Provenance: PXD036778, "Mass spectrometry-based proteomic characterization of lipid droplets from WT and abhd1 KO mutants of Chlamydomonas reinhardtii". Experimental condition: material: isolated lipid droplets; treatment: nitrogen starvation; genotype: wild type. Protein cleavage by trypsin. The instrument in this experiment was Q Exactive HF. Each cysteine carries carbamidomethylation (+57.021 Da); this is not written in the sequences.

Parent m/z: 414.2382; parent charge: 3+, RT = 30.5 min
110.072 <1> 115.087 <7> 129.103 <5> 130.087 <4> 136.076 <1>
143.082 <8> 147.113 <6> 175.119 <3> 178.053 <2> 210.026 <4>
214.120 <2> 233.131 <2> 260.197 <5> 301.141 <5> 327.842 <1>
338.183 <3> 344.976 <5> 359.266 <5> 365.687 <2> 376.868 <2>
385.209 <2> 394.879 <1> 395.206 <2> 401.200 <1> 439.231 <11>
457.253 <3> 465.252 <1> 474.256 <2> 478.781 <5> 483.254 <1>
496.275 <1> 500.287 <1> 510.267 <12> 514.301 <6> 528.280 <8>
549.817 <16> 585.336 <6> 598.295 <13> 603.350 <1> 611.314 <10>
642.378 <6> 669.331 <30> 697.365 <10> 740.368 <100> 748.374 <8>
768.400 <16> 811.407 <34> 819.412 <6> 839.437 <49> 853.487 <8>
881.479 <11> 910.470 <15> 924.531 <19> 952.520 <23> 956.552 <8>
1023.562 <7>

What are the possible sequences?
AAAASARPADVLK - 99%

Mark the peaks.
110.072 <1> [?] 115.087 <7> [a2] 129.103 <5> [y1-H2O] 130.087 <4> [y1-NH3] 136.076 <1> [?]
143.082 <8> [b2] 147.113 <6> [y1] 175.119 <3> [?] 178.053 <2> [?] 210.026 <4> [?]
214.120 <2> [b3] 233.131 <2> [?] 260.197 <5> [y2] 301.141 <5> [?] 327.842 <1> [?]
338.183 <3> [?] 344.976 <5> [?] 359.266 <5> [y3] 365.687 <2> [?] 376.868 <2> [?]
385.209 <2> [?] 394.879 <1> [?] 395.206 <2> [?] 401.200 <1> [?] 439.231 <11> [?]
457.253 <3> [?] 465.252 <1> [?] 474.256 <2> [?] 478.781 <5> [y9++] 483.254 <1> [?]
496.275 <1> [?] 500.287 <1> [?] 510.267 <12> [?] 514.301 <6> [y10++] 528.280 <8> [?]
549.817 <16> [y11++] 585.336 <6> [y12++] 598.295 <13> [?] 603.350 <1> [?] 611.314 <10> [?]
642.378 <6> [y6] 669.331 <30> [?] 697.365 <10> [?] 740.368 <100> [?] 748.374 <8> [?]
768.400 <16> [?] 811.407 <34> [?] 819.412 <6> [?] 839.437 <49> [?] 853.487 <8> [?]
881.479 <11> [?] 910.470 <15> [?] 924.531 <19> [?] 952.520 <23> [?] 956.552 <8> [y9]
1023.562 <7> [?]

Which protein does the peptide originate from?
Proton pump-interactor 1 (CHLRE_03g194350v5, A0A2K3DYI3), residues 461 to 473.

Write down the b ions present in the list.
b2 and b3.

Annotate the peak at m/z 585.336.
m/z 585.336 is labelled y12++, which refers to the last 12 residues (AAASARPADVLK), charge 2+.